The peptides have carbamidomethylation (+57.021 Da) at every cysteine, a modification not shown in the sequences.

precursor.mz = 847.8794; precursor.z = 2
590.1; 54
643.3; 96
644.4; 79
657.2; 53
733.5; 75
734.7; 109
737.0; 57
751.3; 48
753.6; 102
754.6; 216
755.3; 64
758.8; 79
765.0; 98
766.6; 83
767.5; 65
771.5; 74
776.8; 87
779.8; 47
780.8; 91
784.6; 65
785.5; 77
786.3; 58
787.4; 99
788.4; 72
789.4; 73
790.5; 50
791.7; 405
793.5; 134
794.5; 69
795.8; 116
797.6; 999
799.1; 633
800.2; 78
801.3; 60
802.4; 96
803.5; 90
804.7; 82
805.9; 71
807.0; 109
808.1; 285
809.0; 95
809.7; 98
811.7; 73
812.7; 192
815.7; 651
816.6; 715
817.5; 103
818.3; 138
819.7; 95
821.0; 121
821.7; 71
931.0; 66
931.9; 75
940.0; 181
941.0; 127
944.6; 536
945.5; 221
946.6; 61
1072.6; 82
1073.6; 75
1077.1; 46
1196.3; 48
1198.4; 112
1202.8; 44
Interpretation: GCM[Oxidation]EEKPQEVQTSR (0.90)
Calculated monoisotopic mass: 1693.7400 Da | Precursor error: +2.5 ppm | Backbone bonds with an ion: 4 of 13 | Source protein: NAD-dependent protein deacetylase sirtuin-1 (SIRT1, Q96EB6) | Residues: 573-586 | Protein's organism: Homo sapiens | Measured neutral mass: 1693.744 Da | Order taken from the database: C2-E5, P7-E9, V10-R14
Matched peaks: 590.1 y5, 751.3 b6, 819.7 y13++, 944.6 y8, 945.5 y8 isotope, 1072.6 y9

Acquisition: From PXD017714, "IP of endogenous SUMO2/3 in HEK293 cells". The sample was taken from Homo sapiens. Peptides were generated by digestion with trypsin. Precursors were fragmented using CID; instrument: LTQ Orbitrap Elite. The fragment scans are low resolution (about ±0.5 m/z).